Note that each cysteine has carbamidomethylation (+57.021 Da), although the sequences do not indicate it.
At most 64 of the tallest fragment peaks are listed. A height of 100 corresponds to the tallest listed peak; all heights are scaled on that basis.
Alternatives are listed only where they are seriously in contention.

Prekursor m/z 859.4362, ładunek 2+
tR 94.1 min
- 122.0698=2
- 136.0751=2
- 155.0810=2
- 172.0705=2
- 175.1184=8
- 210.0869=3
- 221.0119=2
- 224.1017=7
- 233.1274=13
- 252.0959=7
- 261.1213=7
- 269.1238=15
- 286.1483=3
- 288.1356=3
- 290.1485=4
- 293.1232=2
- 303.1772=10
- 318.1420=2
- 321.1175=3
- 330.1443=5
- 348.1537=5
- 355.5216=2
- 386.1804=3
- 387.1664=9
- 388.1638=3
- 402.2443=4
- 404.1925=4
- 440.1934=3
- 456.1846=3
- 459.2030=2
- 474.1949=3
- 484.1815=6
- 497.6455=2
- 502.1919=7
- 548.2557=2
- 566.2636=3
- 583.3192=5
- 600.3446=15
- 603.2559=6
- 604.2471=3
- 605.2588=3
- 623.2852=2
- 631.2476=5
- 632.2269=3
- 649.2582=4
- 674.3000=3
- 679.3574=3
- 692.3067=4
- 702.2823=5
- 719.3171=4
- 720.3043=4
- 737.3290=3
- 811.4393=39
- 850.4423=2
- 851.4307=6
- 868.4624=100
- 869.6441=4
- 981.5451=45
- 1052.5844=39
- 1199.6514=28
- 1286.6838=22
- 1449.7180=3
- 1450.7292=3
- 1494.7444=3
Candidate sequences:
#1 NGPYSFALGPNPTVQR (99%)
Elemental formula: C77H116N22O23; Calculated mass: 1716.8584 Da; Cleavages seen: 12 of 15; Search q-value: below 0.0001; Protein: Cadherin-16 (Cdh16, O88338); Taxon: Mus musculus; Measured neutral mass: 1716.858 Da
Fragment ions: 175.1184 (y1), 303.1772 (y2), 402.2443 (y3), 600.3446 (y5), 811.4393 (y7), 868.4624 (y8), 981.5451 (y9), 1052.5844 (y10), 1199.6514 (y11), 1286.6838 (y12), 172.0705 (b2), 269.1238 (b3), 737.3290 (b7), 286.1483 (y2-NH3), 583.3192 (y5-NH3), 851.4307 (y8-NH3), 252.0959 (b3-NH3), 502.1919 (b5-NH3), 649.2582 (b6-NH3), 719.3171 (b7-H2O), 720.3043 (b7-NH3), 155.0810 (int GP), 233.1274 (int PY-CO), 261.1213 (int PY), 318.1420 (int GPY), 330.1443 (int PYS-H2O), 348.1537 (int PYS), 566.2636 (int PYSFA), 136.0751 (imm Y)

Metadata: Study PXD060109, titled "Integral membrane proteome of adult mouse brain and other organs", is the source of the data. Species sampled: Mus musculus. Sample conditions: genotype: wild type; material: kidney; extract: integral membrane fraction (carbonate-extracted); time: adult. Proteolysis was carried out with trypsin.